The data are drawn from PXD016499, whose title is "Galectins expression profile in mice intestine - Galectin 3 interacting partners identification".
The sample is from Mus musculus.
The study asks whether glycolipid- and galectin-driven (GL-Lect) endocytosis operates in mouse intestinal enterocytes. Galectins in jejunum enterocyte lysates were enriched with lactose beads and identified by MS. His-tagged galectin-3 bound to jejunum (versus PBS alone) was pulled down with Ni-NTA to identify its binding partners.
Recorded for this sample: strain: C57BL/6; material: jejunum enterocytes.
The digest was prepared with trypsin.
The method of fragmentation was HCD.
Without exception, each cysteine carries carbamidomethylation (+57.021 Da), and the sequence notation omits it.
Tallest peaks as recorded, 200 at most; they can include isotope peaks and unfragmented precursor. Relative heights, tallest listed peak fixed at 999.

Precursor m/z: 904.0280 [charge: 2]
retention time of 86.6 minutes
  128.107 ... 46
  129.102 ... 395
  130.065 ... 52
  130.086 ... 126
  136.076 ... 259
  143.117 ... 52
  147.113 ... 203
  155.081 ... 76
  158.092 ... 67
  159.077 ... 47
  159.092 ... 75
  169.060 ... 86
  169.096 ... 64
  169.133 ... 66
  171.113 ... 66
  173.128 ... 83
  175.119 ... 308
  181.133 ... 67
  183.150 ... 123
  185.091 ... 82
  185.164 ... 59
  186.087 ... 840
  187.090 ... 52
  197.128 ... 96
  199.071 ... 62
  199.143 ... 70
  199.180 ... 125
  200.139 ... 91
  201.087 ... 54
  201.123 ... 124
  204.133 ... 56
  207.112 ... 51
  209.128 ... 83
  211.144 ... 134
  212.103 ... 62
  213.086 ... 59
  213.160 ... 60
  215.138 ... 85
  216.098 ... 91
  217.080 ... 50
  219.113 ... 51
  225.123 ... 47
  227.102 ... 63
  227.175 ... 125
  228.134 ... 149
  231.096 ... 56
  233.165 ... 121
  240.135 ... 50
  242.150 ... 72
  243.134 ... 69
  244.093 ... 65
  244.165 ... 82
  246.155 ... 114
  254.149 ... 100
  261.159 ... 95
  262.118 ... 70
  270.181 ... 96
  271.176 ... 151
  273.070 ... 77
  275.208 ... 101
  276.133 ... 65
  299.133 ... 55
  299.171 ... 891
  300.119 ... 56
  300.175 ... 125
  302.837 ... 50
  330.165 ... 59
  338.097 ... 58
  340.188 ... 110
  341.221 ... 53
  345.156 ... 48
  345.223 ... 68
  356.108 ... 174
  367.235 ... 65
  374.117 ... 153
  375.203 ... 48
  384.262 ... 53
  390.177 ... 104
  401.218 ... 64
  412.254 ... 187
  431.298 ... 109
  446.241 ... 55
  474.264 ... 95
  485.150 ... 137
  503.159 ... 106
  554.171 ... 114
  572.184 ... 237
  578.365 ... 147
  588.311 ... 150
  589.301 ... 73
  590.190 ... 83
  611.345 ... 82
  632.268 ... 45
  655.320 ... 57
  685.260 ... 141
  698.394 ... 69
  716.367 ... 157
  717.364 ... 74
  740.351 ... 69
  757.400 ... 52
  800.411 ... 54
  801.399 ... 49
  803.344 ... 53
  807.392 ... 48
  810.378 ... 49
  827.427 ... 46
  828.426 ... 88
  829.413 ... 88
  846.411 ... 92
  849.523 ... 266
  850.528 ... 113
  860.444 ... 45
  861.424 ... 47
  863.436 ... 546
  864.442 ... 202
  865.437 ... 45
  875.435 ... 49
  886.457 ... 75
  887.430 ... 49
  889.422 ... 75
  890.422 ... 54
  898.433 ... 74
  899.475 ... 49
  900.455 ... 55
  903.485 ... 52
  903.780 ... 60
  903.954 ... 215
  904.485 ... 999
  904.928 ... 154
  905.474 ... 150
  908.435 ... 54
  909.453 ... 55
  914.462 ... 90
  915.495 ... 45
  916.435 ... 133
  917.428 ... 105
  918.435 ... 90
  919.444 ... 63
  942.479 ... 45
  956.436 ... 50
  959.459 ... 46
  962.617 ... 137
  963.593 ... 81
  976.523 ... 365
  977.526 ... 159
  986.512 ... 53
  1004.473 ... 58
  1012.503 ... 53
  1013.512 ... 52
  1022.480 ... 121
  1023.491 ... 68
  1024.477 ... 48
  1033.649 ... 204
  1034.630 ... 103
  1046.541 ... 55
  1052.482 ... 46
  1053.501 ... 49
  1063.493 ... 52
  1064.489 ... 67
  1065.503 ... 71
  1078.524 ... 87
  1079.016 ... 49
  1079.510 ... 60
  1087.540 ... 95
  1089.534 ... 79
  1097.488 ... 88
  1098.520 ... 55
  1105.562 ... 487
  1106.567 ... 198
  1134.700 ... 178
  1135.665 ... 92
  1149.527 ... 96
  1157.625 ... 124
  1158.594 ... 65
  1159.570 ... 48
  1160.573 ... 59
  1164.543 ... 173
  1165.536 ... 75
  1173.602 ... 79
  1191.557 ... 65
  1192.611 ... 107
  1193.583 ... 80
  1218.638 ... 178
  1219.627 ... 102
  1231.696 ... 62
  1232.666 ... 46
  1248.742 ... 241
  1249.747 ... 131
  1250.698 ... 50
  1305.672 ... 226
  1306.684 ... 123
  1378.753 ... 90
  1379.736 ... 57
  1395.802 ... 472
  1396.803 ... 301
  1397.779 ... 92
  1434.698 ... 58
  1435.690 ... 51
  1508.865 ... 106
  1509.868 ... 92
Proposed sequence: ANIIFNTALGTIFGVKK
Estimated confidence: 99%
Modifications: none
Theoretical neutral mass: 1806.0404 Da
Precursor error: +0.6 ppm
Explained intensity: 28%
Bonds covered: 12 of 16
Source protein: Sulfide:quinone oxidoreductase, mitochondrial (Sqor, Q9R112)
Residues: 225-241
Organism: Mus musculus
Interpreted peaks: y1-H2O 129.102; y1-NH3 130.086; y1 147.113; a2 158.092; b2-NH3 169.060; b2 186.087; b2 M+1 187.090; int(ALG) 242.150; a3 271.176; y2 275.208; b3 299.171; b3 M+1 300.175; int(IFN) 375.203; a4 384.262; b4 412.254; y4 431.298; y5 578.365; y13++ 698.394; b7-NH3 757.400; b8-H2O 827.427; b8-NH3 828.426; y8 849.523; y8 M+1 850.528; y9 962.617; y10 1033.649; y11 1134.700; y12-NH3 1231.696; y12 1248.742; y12 M+1 1249.747; y13-NH3 1378.753; y13 1395.802; y13 M+1 1396.803; y14 1508.865; y14 M+1 1509.868